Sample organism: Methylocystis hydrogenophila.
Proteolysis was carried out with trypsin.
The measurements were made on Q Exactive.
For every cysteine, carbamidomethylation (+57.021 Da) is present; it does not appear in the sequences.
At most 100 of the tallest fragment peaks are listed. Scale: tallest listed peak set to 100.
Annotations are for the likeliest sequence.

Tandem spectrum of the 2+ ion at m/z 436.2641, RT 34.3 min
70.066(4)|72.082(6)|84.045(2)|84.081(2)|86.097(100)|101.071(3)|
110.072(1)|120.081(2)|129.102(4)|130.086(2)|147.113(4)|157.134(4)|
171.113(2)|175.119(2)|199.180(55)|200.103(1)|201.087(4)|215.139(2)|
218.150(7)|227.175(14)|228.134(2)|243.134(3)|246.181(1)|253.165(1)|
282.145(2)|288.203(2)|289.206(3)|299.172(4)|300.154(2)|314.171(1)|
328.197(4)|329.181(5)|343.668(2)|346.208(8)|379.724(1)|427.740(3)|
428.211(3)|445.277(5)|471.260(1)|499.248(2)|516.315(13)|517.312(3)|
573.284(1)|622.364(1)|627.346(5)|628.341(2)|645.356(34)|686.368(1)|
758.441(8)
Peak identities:
ion	m/z
imm. L/I	86.097
a2	199.180
y6	645.356
b2	227.175
y5	516.315
y3	346.208
y7	758.441
y2	218.150
imm. V	72.082
y6-H2O	627.346
y3-NH3	329.181
y4	445.277
y1	147.113
y1-H2O	129.102
internal AVQ	299.172
internal EA	201.087
y3-H2O	328.197
internal LE	243.134
internal EAVQ	428.211
imm. Q	101.071
internal LE-CO	215.139
imm. E-H2O	84.045
internal EAV	300.154
internal VQ	228.134
imm. K-NH3	84.081
internal EAV-H2O	282.145
y1-NH3	130.086
internal AV	171.113
y7 2+	379.724
internal QA	200.103
internal LEA	314.171
Best match: LLEAVQAK, near certain
Modifications: none
Theoretical neutral mass: 870.5175 Da
Mass error: -4.4 ppm
Intensity explained: 89%
Backbone bonds with an ion: 7 of 7
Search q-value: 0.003
Measured neutral mass: 870.514 Da